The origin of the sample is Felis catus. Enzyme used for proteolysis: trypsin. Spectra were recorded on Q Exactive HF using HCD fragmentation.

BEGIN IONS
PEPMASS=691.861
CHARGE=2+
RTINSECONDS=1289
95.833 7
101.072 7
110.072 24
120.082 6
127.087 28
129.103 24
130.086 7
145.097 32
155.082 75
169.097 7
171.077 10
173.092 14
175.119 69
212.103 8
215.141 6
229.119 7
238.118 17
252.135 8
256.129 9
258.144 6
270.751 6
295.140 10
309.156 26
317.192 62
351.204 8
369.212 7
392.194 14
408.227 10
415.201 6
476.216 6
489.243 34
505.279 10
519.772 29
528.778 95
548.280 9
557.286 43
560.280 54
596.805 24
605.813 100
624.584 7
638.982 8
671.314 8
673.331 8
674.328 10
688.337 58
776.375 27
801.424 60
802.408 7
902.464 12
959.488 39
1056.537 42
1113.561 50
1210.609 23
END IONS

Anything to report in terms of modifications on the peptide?
Modifications to report: none.

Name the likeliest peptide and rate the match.
TAPGPGTLQAGDAAR (secure)

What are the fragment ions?
101.072: imm Q; 145.097: a2; 155.082: b2-18; 169.097: internal-AP; 173.092: b2; 175.119: y1; 212.103: internal-GPG; 215.141: internal-TL; 238.118: internal-PGT-18; 252.135: b3-18; 256.129: internal-PGT; 309.156: b4-18; 317.192: y3; 369.212: internal-PGTL; 415.201: y4-17; 489.243: y5; 519.772: y11-18^2; 528.778: y11^2; 548.280: y12-18^2; 557.286: y12^2; 560.280: y6; 596.805: y13-18^2; 605.813: y13^2; 671.314: y7-17; 688.337: y7; 801.424: y8; 902.464: y9; 959.488: y10; 1056.537: y11; 1113.561: y12; 1210.609: y13

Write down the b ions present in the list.
b2.

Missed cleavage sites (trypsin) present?
Missed sites: 0.